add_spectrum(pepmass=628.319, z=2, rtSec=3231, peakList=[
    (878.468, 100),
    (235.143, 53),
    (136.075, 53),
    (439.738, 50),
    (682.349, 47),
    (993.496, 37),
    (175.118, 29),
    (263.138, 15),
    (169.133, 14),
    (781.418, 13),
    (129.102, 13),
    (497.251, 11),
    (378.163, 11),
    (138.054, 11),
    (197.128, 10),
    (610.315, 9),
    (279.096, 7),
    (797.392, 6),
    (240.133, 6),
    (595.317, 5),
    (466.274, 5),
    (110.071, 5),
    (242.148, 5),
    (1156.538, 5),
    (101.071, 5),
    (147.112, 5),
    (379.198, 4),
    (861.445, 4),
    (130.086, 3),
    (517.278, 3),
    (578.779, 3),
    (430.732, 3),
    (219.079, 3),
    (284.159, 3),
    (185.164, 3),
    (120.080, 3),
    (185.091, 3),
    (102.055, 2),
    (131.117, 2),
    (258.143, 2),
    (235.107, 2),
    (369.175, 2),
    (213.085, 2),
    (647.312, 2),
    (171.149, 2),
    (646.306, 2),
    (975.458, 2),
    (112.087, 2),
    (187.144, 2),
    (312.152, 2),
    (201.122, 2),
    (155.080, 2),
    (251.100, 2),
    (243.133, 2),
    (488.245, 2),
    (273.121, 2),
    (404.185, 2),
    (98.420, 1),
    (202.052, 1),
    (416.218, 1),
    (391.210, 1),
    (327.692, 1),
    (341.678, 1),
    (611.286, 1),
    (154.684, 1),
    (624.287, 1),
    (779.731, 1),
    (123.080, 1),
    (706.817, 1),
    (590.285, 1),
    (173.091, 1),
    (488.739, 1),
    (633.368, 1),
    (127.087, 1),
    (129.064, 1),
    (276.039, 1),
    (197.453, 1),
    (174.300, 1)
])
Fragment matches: 102.055 imm. E | 112.087 imm. R-NH3 | 136.075 imm. Y | 169.133 PV-CO internal | 175.118 y1 | 185.091 DP-CO internal | 197.128 PV internal | 213.085 DP internal | 235.143 a2 | 251.100 YD-CO internal | 263.138 b2 | 279.096 YD internal | 284.159 PVS internal | 312.152 DPV internal | 341.678 y5²⁺ | 378.163 b3 | 391.210 y6²⁺ | 430.732 y7-H2O²⁺ | 439.738 y7²⁺ | 466.274 y3 | 488.245 y8-H2O²⁺ | 488.739 y8-NH3²⁺ | 497.251 y8²⁺ | 578.779 y9²⁺ | 595.317 y4 | 682.349 y5 | 781.418 y6 | 861.445 y7-NH3 | 878.468 y7 | 993.496 y8
Best match: VYDPVSEYKR
Reliability: 99%
Also possible: none
PTMs: none
Elemental formula: C57H86N14O18
Calculated monoisotopic mass: 1254.6245 Da
Share of listed intensity explained: 78%
Bonds covered: 8 of 9
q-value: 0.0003
Protein match: Phosphatidylinositol-3-phosphate phosphatase MTMR1 (Mtmr1, Q9Z2C4)
Location: 233-242
Measured neutral mass: 1254.623 Da

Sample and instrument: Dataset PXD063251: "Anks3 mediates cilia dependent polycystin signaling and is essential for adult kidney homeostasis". Species: Mus musculus. Sample details: strain: Pkd1 flox/flox; Pax8rtTA; TetOCre; material: primary kidney cell culture; extract: anti-Anks3 immunoprecipitate, 75 kDa gel band. Enzymatic digestion was performed using trypsin. Spectrometer: Q Exactive Plus.